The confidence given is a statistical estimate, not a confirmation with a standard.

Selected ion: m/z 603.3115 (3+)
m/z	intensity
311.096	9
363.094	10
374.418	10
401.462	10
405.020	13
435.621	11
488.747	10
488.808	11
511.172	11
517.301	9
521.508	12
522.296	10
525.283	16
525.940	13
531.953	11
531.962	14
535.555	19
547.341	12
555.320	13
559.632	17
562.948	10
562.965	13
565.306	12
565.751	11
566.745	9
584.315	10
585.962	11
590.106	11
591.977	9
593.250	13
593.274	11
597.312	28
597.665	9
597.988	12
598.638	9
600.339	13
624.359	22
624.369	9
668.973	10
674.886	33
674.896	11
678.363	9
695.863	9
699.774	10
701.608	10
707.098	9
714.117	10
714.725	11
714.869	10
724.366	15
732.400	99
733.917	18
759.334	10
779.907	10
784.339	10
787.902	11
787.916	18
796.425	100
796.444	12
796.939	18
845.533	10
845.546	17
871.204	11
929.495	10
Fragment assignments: 796.425 y14²⁺ | 732.400 y13²⁺ | 674.886 y12²⁺ | 597.312 prec-H2O³⁺ | 624.359 y11²⁺ | 787.916 y14-NH3²⁺ | 547.341 y4 | 565.751 b11-H2O²⁺ | 845.533 y7
Ranked matches:
#1 DTQDTTATEKGLRMLK: fairly high
Explained intensity: 35%
Bond coverage: 6 of 15
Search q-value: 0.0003
Protein's organism: Mus musculus
Order not fixed by the main ion series: D1-T2, T6-E9, K10-L12, R13-K16

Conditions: The biological source of the sample is Mus musculus. Sample details: material: hippocampus; extract: endogenous peptide extract. The samples were not digested with a protease. Instrument | timsTOF HT.